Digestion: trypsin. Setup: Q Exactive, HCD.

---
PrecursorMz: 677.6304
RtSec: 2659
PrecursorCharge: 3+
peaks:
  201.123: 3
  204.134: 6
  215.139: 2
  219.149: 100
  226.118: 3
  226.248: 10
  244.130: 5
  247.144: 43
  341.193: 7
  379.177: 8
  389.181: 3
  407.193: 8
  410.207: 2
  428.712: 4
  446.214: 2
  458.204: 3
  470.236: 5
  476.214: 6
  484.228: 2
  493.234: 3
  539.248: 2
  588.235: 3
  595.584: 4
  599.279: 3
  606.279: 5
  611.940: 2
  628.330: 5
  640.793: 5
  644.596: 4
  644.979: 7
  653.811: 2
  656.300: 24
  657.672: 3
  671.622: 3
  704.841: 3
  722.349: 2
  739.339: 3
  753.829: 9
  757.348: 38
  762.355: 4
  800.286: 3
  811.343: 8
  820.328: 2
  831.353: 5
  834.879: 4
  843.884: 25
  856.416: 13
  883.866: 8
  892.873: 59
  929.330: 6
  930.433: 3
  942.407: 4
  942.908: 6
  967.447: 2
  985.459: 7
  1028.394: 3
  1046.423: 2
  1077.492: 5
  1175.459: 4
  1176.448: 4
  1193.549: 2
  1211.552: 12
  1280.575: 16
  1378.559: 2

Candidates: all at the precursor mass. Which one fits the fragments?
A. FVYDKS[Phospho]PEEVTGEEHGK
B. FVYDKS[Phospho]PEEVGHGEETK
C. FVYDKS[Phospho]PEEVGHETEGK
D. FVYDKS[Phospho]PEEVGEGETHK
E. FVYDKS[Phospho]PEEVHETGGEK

FVYDKS[Phospho]PEEVTGEEHGK, option A. Totals of matched b and y ions: 24 for A, 19 for B, 20 for C, 19 for D and 19 for E.

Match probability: 0.99
Peak assignments:
mz,ion
201.123,internal-VT
204.134,y2
219.149,a2
244.130,internal-DK
247.144,b2
341.193,y3
379.177,y7^2+
407.193,internal-YDK
410.207,b3
428.712,y8^2+
470.236,y4
484.228,y9-H2O^2+
493.234,y9^2+
539.248,b9-H3PO4^2+
588.235,b9^2+
595.584,y15^3+
599.279,y5
606.279,y11^2+
640.793,y12-H3PO4^2+
656.300,y6
671.622,prec-H2O^3+
704.841,y13-H3PO4^2+
722.349,b6-H3PO4
739.339,y7-H2O
753.829,y13^2+
757.348,y7
762.355,y14-H3PO4^2+
811.343,y14^2+
820.328,b6
843.884,y15-H3PO4^2+
856.416,y8
883.866,y15-H2O^2+
892.873,y15^2+
942.407,y16^2+
942.908,y16^2+ iso1
967.447,y9-H2O
985.459,y9
1046.423,b8
1077.492,b9-H3PO4
1175.459,b9
1193.549,y11-H2O
1211.552,y11
1280.575,y12-H3PO4
1378.559,y12